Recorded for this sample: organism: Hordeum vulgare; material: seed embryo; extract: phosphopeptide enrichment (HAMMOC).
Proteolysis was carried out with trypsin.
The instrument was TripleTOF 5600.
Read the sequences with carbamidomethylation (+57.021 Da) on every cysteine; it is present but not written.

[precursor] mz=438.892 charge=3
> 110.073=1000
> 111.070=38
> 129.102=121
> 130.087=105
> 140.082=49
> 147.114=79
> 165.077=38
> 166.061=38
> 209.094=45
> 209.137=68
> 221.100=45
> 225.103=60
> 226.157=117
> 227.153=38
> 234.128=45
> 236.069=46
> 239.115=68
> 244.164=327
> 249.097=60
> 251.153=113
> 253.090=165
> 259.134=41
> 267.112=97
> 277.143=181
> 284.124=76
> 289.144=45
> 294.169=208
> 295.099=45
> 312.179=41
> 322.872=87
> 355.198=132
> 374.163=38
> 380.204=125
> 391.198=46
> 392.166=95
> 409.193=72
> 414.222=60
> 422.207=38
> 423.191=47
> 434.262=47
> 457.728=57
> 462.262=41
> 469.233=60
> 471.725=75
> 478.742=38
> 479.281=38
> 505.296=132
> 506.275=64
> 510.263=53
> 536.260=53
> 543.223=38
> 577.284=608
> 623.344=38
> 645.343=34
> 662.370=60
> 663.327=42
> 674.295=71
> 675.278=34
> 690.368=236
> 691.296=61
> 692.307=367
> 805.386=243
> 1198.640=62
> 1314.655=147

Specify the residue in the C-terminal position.
Lysine, symbol K.

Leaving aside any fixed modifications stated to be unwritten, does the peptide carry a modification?
Modifications to report: none.

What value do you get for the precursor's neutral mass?
The calculation (m/z − 1.00728) × 3 returns 1313.654 Da.

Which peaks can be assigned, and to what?
147.114 = y1 +K | 244.164 = y2 +P | 510.263 = y4 +HE | 623.344 = y5 +L | 312.179 = y5++ | 253.090 = b2 +DH | 409.193 = b3 +R | 577.284 = b5 +PA | 289.144 = b5++ | 692.307 = b6 +D | 805.386 = b7 +L | 471.725 = b8++ +H | 536.260 = b9++ +E | 129.102 = y1-H2O | 130.087 = y1-NH3 | 355.198 = y3-H2O | 392.166 = b3-NH3 | 674.295 = b6-H2O | 675.278 = b6-NH3 | 1314.655 = prec | 284.124 = internal PAD | 110.073 = imm(H)

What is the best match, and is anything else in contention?
DHRPADLHEPK
P(correct): 0.99
Alternative assignments: -